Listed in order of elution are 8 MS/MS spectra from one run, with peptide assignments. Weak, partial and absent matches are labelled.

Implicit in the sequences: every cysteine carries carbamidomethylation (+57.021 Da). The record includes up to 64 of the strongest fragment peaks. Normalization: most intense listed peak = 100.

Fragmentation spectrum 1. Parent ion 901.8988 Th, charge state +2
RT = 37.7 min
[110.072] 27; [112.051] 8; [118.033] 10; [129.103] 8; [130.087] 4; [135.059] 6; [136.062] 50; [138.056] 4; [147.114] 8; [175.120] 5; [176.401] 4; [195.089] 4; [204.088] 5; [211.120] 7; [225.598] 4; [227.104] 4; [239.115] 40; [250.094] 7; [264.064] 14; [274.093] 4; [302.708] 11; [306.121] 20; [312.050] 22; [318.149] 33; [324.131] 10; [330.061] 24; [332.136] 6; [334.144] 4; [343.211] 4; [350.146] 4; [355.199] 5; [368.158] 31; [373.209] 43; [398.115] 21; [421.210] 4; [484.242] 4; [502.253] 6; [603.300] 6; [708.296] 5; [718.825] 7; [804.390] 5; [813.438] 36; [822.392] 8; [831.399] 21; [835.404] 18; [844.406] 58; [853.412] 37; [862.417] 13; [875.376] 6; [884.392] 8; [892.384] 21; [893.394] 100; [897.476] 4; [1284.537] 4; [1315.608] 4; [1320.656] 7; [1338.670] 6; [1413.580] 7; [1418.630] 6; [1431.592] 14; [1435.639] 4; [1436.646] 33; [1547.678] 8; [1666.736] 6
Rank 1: HTEPNETT[Phospho]PLTEPEK (65%) / HTEPNET[Phospho]TPLTEPEK (30%)
Measured neutral mass: 1801.783 Da
Peak labels, taking the likeliest candidate: 110.072 (imm H), 129.103 (y1-H2O+), 130.087 (y1-NH3+), 147.114 (y1+), 211.120 (a2+), 227.104 (int EP), 239.115 (b2+), 350.146 (b3-H2O+), 355.199 (y3-H2O+), 368.158 (b3+), 373.209 (y3+), 484.242 (y4-H2O+), 502.253 (y4+), 603.300 (y5+), 708.296 (b6+), 813.438 (y7+), 892.384 (b8-H3PO4+), 893.394 (precursor-NH3++), 1435.639 (y12+)

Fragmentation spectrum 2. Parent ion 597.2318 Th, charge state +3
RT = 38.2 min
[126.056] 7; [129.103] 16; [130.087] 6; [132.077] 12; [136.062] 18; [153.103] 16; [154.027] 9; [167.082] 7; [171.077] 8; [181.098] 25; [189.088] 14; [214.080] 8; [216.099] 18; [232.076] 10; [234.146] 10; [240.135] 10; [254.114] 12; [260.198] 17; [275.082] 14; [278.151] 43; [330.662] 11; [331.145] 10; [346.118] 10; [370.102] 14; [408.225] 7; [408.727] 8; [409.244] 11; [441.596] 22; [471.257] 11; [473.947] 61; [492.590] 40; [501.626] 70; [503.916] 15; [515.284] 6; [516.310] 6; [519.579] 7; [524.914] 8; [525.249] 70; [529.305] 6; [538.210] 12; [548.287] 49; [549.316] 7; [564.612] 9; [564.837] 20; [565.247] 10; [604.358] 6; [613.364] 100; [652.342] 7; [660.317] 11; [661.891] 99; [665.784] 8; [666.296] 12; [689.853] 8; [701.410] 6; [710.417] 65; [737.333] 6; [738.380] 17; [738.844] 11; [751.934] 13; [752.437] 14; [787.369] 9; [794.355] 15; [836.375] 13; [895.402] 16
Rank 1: NCPS[Phospho]PMQTGATTDDSK (90%)
Mods: phosphorylation on S4 | Bond coverage: 7 of 15 | Measured neutral mass: 1788.674 Da
Peak labels: 129.103 (y1-H2O+), 130.087 (y1-NH3+), 234.146 (y2+), 275.082 (b2+), 538.210 (b5-H3PO4+), 565.247 (y5+), 666.296 (y6+), 737.333 (y7+), 794.355 (y8+), 895.402 (y9+)

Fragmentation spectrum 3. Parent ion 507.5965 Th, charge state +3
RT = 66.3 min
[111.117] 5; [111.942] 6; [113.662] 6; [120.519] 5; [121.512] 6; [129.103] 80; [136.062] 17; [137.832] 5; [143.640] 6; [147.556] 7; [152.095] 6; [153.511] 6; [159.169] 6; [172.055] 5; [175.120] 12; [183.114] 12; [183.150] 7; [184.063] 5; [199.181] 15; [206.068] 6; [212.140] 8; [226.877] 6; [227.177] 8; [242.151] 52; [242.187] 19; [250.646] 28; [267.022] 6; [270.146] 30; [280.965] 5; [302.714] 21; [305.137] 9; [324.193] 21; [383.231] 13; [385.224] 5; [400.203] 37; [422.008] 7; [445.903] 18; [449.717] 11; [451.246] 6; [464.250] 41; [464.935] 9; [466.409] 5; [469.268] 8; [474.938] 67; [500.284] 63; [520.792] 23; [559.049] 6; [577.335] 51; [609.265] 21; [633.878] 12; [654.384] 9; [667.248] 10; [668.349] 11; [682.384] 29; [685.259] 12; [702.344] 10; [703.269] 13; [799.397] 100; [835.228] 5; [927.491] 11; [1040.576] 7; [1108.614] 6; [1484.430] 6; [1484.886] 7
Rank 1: S[Phospho]SIIIKPSDPVER (50%) / SS[Phospho]IIIKPSDPVER (50%)
Measured neutral mass: 1519.768 Da
Peak labels, taking the likeliest candidate: 175.120 (y1+), 199.181 (int II-CO), 227.177 (int II), 242.187 (int IK), 250.646 (y4++), 270.146 (b3-H3PO4+), 383.231 (b4-H3PO4+), 385.224 (y3-H2O+), 400.203 (y7++), 464.250 (y8++), 474.938 (precursor-H3PO4+++), 500.284 (y4+), 520.792 (y9++), 577.335 (y10++), 633.878 (y11++), 702.344 (y6+), 799.397 (y7+), 927.491 (y8+), 1040.576 (y9+)

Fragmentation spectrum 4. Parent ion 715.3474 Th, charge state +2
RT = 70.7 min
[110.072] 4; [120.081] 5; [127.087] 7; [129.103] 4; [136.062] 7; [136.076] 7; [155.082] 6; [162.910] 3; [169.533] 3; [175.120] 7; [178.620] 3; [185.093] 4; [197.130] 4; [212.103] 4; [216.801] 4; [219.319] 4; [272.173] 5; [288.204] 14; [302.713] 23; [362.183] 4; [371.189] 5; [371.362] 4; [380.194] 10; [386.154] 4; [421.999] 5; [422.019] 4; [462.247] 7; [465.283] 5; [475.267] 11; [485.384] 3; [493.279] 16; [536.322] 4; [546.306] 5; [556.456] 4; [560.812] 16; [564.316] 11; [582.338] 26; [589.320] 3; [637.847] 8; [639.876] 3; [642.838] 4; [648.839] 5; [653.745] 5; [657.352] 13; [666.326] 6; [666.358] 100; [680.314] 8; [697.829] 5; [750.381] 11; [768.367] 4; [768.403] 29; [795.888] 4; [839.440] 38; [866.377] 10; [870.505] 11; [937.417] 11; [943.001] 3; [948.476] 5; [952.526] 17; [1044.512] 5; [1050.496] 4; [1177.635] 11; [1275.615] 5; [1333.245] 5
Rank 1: GPGPALAGEPAGS[Phospho]LR (99%)
Mods: phosphorylation on S13 | Bond coverage: 8 of 14 | Measured neutral mass: 1428.680 Da
Peak labels: 127.087 (a2+), 155.082 (b2+), 175.120 (y1+), 212.103 (b3+), 288.204 (y2+), 362.183 (b5-H2O+), 380.194 (b5+), 465.283 (a6+), 475.267 (b6-H2O+), 493.279 (b6+), 536.322 (a7+), 546.306 (b7-H2O+), 560.812 (y12-H3PO4++), 564.316 (b7+), 582.338 (y6-H3PO4+), 589.320 (y13-H3PO4++), 637.847 (y14-H3PO4++), 666.358 (precursor-H3PO4++), 680.314 (y6+), 750.381 (b9+), 768.403 (y8-H3PO4+), 839.440 (y9-H3PO4+), 866.377 (y8+), 937.417 (y9+), 952.526 (y10-H3PO4+), 1044.512 (b13-H3PO4+), 1050.496 (y10+), 1177.635 (y13-H3PO4+), 1275.615 (y13+)

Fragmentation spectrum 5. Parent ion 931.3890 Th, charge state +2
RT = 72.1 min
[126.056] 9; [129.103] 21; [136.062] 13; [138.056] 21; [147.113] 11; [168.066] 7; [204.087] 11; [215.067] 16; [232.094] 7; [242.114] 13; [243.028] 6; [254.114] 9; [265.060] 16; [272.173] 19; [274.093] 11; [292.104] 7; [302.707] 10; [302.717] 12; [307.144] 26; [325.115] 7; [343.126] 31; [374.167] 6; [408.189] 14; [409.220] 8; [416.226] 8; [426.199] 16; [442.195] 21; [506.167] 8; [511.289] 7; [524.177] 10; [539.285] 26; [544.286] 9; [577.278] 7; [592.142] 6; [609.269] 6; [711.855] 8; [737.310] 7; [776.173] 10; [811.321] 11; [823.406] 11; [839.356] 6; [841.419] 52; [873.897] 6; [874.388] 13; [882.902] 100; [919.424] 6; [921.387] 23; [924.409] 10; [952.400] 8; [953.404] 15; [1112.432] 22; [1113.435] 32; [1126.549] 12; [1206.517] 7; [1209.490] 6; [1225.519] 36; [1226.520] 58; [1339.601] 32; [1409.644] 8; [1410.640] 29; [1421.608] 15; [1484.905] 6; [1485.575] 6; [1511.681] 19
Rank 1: S[Phospho]PSTAILCNTCGNVCK (95%)
Mods: phosphorylation on S1 | Bond coverage: 10 of 15 | Measured neutral mass: 1860.763 Da
Peak labels: 129.103 (y1-H2O+), 147.113 (y1+), 254.114 (b3-H3PO4+), 265.060 (b2+), 307.144 (y2+), 426.199 (b5-H3PO4+), 506.167 (b5-H2O+), 524.177 (b5+), 539.285 (b6-H3PO4+), 577.278 (y5+), 737.310 (y6+), 952.400 (y8+), 1112.432 (y9+), 1225.519 (y10+), 1409.644 (y12+)

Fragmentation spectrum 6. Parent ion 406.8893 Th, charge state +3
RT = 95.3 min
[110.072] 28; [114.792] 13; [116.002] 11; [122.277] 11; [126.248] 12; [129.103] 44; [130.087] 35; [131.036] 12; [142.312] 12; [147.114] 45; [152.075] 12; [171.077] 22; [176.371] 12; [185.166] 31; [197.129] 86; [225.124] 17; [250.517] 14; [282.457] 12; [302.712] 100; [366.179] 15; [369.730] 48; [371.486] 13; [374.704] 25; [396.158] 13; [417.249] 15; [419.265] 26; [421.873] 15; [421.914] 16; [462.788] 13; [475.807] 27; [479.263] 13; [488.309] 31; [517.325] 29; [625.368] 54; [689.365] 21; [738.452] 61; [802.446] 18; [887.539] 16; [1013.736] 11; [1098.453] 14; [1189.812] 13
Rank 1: ST[Phospho]LVLHDLLK (75%) / S[Phospho]TLVLHDLLK (25%)
Measured neutral mass: 1217.646 Da
Peak labels, taking the likeliest candidate: 110.072 (imm H), 129.103 (y1-H2O+), 130.087 (y1-NH3+), 147.114 (y1+), 171.077 (b2-H3PO4+), 366.179 (b6++), 369.730 (y6++), 374.704 (b7-H3PO4++), 419.265 (y7++), 475.807 (y8++), 479.263 (int LHDL), 488.309 (y4+), 517.325 (y9-H3PO4++), 625.368 (y5+), 738.452 (y6+)

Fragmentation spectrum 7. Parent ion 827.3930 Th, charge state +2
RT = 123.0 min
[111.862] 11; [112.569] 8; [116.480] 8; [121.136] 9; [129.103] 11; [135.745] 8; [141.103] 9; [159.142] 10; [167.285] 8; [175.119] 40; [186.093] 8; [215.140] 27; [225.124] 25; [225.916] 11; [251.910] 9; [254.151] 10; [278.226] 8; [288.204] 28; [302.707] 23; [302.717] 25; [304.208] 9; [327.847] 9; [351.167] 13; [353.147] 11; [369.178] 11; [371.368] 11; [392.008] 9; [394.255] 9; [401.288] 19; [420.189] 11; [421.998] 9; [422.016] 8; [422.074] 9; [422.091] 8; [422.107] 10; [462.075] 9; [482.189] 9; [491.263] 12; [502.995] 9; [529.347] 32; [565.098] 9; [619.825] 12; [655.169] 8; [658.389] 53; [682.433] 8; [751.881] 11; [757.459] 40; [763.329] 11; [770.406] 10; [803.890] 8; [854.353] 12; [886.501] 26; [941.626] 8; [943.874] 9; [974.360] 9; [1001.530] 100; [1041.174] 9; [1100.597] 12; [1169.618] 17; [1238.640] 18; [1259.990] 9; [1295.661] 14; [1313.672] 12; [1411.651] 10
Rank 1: ELGSS[Phospho]VDEVEQLIR (85%) / ELGS[Phospho]SVDEVEQLIR (10%)
Mods: phosphorylation on S5 | Bond coverage: 10 of 13 | Measured neutral mass: 1652.771 Da
Peak labels, taking the likeliest candidate: 175.119 (y1+), 215.140 (a2+), 225.124 (b2-H2O+), 288.204 (y2+), 369.178 (b4-H2O+), 401.288 (y3+), 529.347 (y4+), 658.389 (y5+), 757.459 (y6+), 886.501 (y7+), 1001.530 (y8+), 1100.597 (y9+), 1169.618 (y10-H3PO4+), 1313.672 (y12-H3PO4+), 1411.651 (y12+)

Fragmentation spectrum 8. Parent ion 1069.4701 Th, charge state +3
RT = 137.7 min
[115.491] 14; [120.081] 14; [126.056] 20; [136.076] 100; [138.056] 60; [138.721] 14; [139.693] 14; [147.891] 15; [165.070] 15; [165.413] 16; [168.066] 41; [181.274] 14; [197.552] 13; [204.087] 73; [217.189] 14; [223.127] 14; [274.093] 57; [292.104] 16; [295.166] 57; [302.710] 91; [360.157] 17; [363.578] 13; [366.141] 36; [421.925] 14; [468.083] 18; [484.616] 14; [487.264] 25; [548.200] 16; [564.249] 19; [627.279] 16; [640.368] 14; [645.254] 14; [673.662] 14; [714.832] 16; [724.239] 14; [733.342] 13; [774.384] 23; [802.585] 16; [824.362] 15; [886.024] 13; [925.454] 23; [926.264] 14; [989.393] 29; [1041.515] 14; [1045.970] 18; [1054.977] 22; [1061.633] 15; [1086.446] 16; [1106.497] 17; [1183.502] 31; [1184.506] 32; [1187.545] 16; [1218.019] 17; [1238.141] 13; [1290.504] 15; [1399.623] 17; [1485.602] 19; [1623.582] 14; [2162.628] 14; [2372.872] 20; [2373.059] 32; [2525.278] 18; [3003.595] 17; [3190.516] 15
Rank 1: FDPFGPIGTS[Phospho]PPGPNPDHLPPPGYDDM[Oxidation]YL (80%) / FDPFGPIGT[Phospho]SPPGPNPDHLPPPGYDDM[Oxidation]YL (10%)
Measured neutral mass: 3205.388 Da
Peak labels, taking the likeliest candidate: 120.081 (imm F), 136.076 (imm Y), 295.166 (y2+), 360.157 (b3+), 548.200 (int PGYDD), 564.249 (b5+), 627.279 (int PPPGYD), 645.254 (int PPGYDD), 774.384 (b7+), 989.393 (y8+), 1045.970 (y19-NH3++), 1086.446 (y9+), 1183.502 (y10+), 1184.506 (y10+ 13C)

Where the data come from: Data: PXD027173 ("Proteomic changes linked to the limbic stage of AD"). Sample source (organism): Homo sapiens. Sample conditions: material: brain tissue, perirhinal cortex; clinical group: Alzheimer's disease (Braak stage III-IV); extract: Fe(III)-IMAC phosphopeptide enrichment. Protein cleavage by trypsin. Peptides were fragmented with HCD and the spectra were recorded on Q Exactive HF.